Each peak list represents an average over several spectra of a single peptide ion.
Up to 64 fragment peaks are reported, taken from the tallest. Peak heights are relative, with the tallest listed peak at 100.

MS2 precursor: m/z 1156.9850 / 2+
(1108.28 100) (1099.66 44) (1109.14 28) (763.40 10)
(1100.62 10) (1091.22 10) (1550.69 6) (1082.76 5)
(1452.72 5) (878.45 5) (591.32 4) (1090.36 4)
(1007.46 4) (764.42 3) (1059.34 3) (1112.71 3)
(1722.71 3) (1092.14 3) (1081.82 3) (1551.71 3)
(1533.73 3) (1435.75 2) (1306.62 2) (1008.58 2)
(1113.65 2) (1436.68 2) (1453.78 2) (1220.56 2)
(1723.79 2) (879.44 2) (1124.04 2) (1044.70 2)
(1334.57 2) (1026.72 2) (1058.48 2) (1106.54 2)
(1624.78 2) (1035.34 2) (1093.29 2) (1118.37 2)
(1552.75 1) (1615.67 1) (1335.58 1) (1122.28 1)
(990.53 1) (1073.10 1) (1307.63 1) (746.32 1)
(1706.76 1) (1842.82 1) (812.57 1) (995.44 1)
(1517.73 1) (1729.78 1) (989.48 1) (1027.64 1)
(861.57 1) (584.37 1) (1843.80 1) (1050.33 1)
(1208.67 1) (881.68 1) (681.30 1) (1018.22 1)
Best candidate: no peptide assigned

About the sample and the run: This sample is of Plasmodium falciparum origin. MS2 fragmentation method: CID. Expect fragment mass errors of up to 0.5 m/z.